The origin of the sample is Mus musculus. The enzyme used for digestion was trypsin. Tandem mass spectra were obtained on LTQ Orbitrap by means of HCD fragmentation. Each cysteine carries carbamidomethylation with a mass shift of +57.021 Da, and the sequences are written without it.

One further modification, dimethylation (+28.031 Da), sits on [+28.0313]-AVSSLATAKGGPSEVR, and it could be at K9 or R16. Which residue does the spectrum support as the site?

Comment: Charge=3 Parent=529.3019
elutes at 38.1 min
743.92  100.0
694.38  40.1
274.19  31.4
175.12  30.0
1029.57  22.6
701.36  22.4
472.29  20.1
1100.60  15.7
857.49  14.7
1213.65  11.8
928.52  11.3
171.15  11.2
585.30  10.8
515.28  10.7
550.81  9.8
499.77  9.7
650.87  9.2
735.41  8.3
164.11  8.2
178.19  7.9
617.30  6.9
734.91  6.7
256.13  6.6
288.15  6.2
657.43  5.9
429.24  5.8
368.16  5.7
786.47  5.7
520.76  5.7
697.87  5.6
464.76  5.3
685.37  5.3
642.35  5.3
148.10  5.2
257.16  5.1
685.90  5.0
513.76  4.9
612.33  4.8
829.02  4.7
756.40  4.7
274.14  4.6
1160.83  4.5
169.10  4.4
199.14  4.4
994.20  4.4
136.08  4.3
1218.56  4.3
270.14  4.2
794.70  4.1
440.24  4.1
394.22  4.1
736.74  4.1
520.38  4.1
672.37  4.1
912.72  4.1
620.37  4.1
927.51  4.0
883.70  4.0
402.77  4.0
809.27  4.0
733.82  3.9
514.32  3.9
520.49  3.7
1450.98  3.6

K9 bears the modification, and the peptide is [+28.0313]-AVSSLATAK[+28.0313]GGPSEVR. The ions y(1) at 175.12, y(2) at 274.19 and y(7) at 701.36 fit K9 and not R16.

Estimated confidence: good
Explained peaks: {"y(1)": 175.12, "y(2)": 274.19, "y(7)": 701.36, "y(8)": 857.49, "y(8)(2+)": 429.24, "y(9)": 928.52, "y(9)(2+)": 464.76, "y(10)": 1029.57, "y(10)(2+)": 515.28, "y(11)": 1100.60, "y(11)(2+)": 550.81, "y(13)(2+)": 650.87, "y(14)(2+)": 694.38, "y(15)(2+)": 743.92, "b(2)": 199.14, "y(2)-17": 257.16, "y(13)-17(2+)": 642.35, "y(14)-18(2+)": 685.37, "y(15)-18(2+)": 734.91, "y(15)-17(2+)": 735.41, "b(15)-17(2+)": 697.87, "a(2)": 171.15, "internal VSS-18": 256.13, "internal SSL-18": 270.14, "internal VSS": 274.14, "internal SSL": 288.15}